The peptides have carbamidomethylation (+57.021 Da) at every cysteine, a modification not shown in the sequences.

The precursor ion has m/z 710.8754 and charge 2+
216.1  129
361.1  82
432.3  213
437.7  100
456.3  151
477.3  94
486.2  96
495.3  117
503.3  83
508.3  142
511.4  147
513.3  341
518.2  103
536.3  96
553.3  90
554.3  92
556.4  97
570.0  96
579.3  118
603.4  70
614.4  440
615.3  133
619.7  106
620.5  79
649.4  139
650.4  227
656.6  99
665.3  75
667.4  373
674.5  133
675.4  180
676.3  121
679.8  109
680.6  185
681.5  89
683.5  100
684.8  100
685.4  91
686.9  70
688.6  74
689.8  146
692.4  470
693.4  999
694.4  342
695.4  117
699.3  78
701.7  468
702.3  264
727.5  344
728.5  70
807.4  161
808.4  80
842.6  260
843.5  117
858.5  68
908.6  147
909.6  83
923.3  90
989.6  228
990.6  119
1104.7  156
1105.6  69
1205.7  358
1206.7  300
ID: SKTDFDITGPLAR, 0.99
PTMs: none
Elemental formula: C62H101N17O21
Calculated monoisotopic mass: 1419.7358 Da
Mass error: +0.3 ppm
Matched intensity: 45%
Backbone bonds with an ion: 9 of 12
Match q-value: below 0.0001
Species: Cutibacterium granulosum
Precursor neutral mass: 1419.736 Da
Assigned peaks: b2 216.1, b4 432.3, y4 456.3, y5 513.3, b5 579.3, y11^2+ 603.4, y6 614.4, y6 13C 615.3, y12^2+ 667.4, p-H2O^2+ 701.7, y7 727.5, y7 13C 728.5, b7 807.4, b7 13C 808.4, y8 842.6, y8 13C 843.5, b8 908.6, b8 13C 909.6, y9 989.6, y9 13C 990.6, y10 1104.7, y10 13C 1105.6, y11 1205.7, y11 13C 1206.7

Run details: The material is from Cutibacterium granulosum DSM 20700. For digestion, trypsin was used. Fragmentation was carried out by CID, with Orbitrap Fusion Lumos as the instrument. Expect fragment mass errors of up to 0.5 m/z.